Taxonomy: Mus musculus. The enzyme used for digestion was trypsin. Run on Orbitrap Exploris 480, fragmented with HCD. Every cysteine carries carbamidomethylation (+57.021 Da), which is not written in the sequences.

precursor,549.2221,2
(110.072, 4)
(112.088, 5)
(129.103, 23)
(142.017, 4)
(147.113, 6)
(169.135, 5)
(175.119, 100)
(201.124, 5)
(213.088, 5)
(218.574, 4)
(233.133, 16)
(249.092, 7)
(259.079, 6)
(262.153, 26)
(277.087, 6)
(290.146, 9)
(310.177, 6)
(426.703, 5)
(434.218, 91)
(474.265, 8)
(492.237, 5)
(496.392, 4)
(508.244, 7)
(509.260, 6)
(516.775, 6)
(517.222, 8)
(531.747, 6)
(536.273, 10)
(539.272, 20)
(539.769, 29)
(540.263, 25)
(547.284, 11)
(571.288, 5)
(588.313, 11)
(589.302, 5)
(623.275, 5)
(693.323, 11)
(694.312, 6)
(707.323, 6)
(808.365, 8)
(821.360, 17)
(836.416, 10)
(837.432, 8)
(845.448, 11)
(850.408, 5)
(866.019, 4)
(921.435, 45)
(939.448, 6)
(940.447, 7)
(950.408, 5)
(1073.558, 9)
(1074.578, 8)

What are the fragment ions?
175.119: y(1), 262.153: y(2), 547.284: y(5), 707.323: y(6), 821.360: y(7), 950.408: y(8), 277.087: b(2), 213.088: b(2)-CH4SO, 259.079: b(2)-H2O, 249.092: a(2), 517.222: parent-CH4SO++, 112.088: Imm-R-NH3

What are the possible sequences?
M[Oxidation]ENCLGDSR (secure, 99%)

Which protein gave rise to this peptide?
LIM domain and actin-binding protein 1 (Lima1, Q9ERG0), residues 161 to 169.

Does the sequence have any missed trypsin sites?
No site was missed.